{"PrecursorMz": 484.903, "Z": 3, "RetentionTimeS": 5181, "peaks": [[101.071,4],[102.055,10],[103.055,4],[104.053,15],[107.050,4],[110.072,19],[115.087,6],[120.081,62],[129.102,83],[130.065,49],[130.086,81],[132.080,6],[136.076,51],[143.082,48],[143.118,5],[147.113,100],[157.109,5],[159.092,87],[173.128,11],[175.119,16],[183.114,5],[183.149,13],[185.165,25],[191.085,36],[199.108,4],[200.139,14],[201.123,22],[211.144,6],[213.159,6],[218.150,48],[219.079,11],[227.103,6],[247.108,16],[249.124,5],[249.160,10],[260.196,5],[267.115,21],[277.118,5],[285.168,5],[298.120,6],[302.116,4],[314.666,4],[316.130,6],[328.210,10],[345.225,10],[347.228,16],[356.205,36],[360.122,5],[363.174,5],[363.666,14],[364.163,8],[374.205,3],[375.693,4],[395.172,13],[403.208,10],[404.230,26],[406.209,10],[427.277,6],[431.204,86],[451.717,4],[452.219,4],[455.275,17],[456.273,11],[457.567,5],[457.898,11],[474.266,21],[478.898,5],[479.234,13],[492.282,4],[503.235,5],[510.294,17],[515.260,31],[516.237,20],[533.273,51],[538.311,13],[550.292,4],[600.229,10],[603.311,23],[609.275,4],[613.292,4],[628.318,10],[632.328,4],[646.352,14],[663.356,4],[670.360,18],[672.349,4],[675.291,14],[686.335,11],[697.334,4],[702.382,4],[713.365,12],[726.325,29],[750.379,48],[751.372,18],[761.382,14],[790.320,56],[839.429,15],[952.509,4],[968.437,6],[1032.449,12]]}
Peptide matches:
1. QYRPM(+15.99)DIEWAK 0.99
Modifications: oxidation on M5; Chemical formula: C65H97N17O19S; Monoisotopic mass: 1451.6867 Da; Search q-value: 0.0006; From protein: Phosphoenolpyruvate synthase (ppsA, P56070); Organism: Helicobacter pylori; Measured neutral mass: 1451.687 Da; Order taken from the database: Q1-R3, P4-M5
Ions assigned: a1+ (101.071), Imm-E (102.055), Imm-M (104.053), y1-H2O+ (129.102), y1-NH3+ (130.086), Imm-Y (136.076), y1+ (147.113), Imm-W (159.092), y2-H2O+ (200.139), y2-NH3+ (201.123), y2+ (218.150), internal EW-H2O (298.120), internal EW (316.130), internal PM(+15.99)D (360.122), b6-H2O++ (395.172), y3+ (404.230), b3-NH3+ (431.204), b7-H2O++ (451.717), precursor-H2O+++ (478.898), precursor-NH3+++ (479.234), y8++ (503.235), y4-H2O+ (515.260), y4+ (533.273), b9-H2O++ (609.275), b5-CH4SO+ (628.318), y5+ (646.352), b5-NH3+ (675.291), y6+ (761.382), b6-NH3+ (790.320), b8-NH3+ (1032.449)

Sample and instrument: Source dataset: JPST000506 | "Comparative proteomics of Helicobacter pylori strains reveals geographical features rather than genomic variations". Conditions of this sample: organism: Helicobacter pylori. The sample was digested using trypsin.